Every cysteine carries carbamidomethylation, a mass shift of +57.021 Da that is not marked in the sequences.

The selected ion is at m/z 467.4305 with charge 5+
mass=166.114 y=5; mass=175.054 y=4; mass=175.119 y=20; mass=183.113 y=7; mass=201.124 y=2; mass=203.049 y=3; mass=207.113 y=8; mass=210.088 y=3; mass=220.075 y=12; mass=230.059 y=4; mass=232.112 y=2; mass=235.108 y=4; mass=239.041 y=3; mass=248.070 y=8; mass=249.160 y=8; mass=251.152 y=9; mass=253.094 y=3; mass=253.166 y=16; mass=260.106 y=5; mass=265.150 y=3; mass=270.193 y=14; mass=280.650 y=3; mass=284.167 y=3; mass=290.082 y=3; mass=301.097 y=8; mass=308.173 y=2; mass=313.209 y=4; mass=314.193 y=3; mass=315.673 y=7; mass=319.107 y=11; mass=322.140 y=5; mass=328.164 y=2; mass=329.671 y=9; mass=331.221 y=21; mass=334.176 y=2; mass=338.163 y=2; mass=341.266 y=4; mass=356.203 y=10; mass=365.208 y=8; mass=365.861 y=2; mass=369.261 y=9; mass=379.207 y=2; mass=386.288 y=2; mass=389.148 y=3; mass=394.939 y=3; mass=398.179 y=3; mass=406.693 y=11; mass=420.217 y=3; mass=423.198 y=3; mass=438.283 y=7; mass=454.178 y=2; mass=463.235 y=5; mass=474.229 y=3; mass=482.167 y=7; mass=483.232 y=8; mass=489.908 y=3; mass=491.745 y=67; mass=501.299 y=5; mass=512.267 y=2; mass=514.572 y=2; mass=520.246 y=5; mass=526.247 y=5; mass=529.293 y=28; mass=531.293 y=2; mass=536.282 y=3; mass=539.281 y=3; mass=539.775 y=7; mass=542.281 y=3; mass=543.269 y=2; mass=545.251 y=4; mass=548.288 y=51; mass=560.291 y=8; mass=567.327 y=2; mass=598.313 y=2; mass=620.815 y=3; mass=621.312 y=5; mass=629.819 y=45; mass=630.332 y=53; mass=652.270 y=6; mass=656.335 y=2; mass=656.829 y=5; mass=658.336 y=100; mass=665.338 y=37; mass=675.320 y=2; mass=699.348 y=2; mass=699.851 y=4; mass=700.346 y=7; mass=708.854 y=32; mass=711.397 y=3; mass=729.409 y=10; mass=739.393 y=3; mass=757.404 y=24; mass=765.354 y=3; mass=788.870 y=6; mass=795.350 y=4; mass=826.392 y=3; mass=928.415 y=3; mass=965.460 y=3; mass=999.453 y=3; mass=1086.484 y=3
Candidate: LRVCEVCSAYLGLHDNDRR
Assignment confidence: 0.99
Modifications: only the fixed ones
Chemical formula: C96H157N33O31S2
Monoisotopic mass: 2332.1165 Da
Share of listed intensity explained: 87%
Cleavages seen: 16 of 18
Neutral mass: 2332.116 Da
Identified fragments: b5 658.336 | y8 2+ 491.745 | a5 630.332 | y9 2+ 548.288 | y10 2+ 629.819 | y11 2+ 665.338 | y12 2+ 708.854 | b4 529.293 | b6 757.404 | y2 331.221 | y1 175.119 | b2-NH3 253.166 | b2 270.193 | int CS-CO 220.075 | y6 2+ 406.693 | int CSA 319.107 | a6 729.409 | b3 369.261 | b5 2+ 329.671 | int LH 251.152 | int CSA-H2O 301.097 | int CS 248.070 | y4 560.291 | y8-NH3 2+ 483.232 | int AY-CO 207.113 | y12-NH3 2+ 700.346 | y9-NH3 2+ 539.775 | int CSAY 482.167 | y13 2+ 788.870 | y2 2+ 166.114 | y11-NH3 2+ 656.829 | y10-NH3 2+ 621.312 | y13 3+ 526.247 | y7 2+ 463.235 | a4 501.299 | int SAY 322.140 | int VC 260.106 | y2-H2O 313.209 | int RVCE 545.251 | int CS-H2O 230.059 | y12-H2O 2+ 699.851 | a3 341.266 | int AY 235.108 | y6-NH3 795.350 | y4 2+ 280.650 | b4 2+ 265.150 | int GLHD 423.198 | y8-NH3 965.460 | int VCE 389.148 | y6-NH3 2+ 398.179 | int CE 290.082 | y4-H2O 542.281 | y9-H2O 2+ 539.281 | int HD 253.094 | y10 3+ 420.217 | y10-H2O 2+ 620.815 | y2-NH3 314.193 | b6-H2O 739.393 | int VC-CO 232.112 | y4-NH3 543.269 | b6 2+ 379.207 | y9 3+ 365.861 | y5 2+ 338.163 | y5 675.320 | int YLG 334.176 | y11-H2O 2+ 656.335 | b4-NH3 512.267 | int GLH 308.173 | y8 3+ 328.164

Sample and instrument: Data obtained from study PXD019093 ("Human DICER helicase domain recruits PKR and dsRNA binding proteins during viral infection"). The material is from Homo sapiens. Recorded for this sample: material: cell lysate; treatment: mock infection; extract: anti-MYC control immunoprecipitation. Run on Q Exactive.